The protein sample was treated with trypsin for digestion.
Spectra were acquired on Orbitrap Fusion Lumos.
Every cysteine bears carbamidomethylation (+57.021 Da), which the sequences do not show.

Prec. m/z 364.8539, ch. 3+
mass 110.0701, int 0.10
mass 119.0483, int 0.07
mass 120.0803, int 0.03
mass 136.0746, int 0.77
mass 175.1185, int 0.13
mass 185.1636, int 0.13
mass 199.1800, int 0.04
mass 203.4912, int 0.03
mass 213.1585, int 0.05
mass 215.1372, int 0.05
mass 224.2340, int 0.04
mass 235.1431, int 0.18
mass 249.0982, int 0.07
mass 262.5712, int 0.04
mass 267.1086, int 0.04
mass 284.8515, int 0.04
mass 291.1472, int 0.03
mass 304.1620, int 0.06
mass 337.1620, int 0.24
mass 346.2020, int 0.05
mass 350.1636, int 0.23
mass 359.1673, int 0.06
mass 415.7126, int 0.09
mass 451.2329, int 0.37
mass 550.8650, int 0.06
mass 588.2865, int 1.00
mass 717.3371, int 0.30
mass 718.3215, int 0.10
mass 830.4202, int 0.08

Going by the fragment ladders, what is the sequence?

Precursor m/z 364.8539, charge 3+, neutral mass 1091.540 Da.

The y ions, taken from the C-terminus, build up from water plus a proton (19.018):
y1 175.1185: +156.1007 = R
y2 304.1620: +129.0435 = E
y3 451.2329: +147.0709 = F
y4 588.2865: +137.0536 = H
y5 717.3371: +129.0506 = E
y6 830.4202: +113.0831 = L/I
The gap from the last y ion to the whole peptide (MH+) is 262.13, which corresponds to possibly V + Y (order not shown)

Reading, N- to C-terminus: [gap 262.13]LEHFER (unresolved stretches are given as masses). L stands for leucine or isoleucine, which have the same mass.

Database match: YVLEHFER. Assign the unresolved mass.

YV weighs 262.132, for the gap of 262.13.
Calculated mass 1091.540 Da; observed 1091.540 Da.

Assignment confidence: firm, 99%
Peak annotations: 588.2865: y4 | 136.0746: Imm-Y | 451.2329: y3 | 717.3371: y5 | 350.1636: y5-H2O 2+ | 235.1431: a2 | 175.1185: y1 | 185.1636: internal VL-CO | 110.0701: Imm-H | 415.7126: y6 2+ | 830.4202: y6 | 249.0982: internal EH-H2O | 304.1620: y2 | 359.1673: y5 2+ | 213.1585: internal VL | 267.1086: internal EH | 120.0803: Imm-F